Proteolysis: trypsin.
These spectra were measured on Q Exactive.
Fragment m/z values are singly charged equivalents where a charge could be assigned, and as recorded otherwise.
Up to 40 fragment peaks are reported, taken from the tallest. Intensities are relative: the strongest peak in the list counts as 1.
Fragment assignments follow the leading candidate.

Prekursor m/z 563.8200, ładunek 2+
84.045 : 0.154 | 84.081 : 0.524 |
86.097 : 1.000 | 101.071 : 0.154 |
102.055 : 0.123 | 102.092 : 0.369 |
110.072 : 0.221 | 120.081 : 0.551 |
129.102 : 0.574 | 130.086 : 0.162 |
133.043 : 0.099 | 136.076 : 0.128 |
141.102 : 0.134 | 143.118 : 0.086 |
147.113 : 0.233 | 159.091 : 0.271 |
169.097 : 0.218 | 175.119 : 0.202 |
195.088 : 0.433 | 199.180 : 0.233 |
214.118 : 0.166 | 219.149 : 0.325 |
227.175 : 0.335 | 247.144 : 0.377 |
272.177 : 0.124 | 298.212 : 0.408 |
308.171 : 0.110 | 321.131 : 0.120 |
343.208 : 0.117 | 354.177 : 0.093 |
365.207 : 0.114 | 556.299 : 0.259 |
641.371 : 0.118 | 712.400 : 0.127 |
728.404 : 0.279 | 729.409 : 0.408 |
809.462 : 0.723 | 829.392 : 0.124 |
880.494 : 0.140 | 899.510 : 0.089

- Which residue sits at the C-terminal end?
  Arginine, R.

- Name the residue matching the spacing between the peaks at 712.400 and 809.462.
  Difference 97.062, in line with proline (P) (residue mass 97.053).

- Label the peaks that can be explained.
  86.097,imm L/I
120.081,imm F
175.119,y1+
219.149,a2+
247.144,b2+
343.208,y3+
354.177,int. APAN
641.371,y6+
712.400,y7+
809.462,y8+
880.494,y9+

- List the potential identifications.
  VFAPANALPAR (confidence 99%)

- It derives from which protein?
  Phosphoinositide-3-kinase-interacting protein 1 (PIK3IP1, Q96FE7), residues 130 to 140.

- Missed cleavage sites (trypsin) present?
  No site was missed.

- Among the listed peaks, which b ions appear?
  b2.

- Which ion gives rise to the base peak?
  Peak at m/z 86.097, assigned imm L/I: the immonium ion of leucine or isoleucine.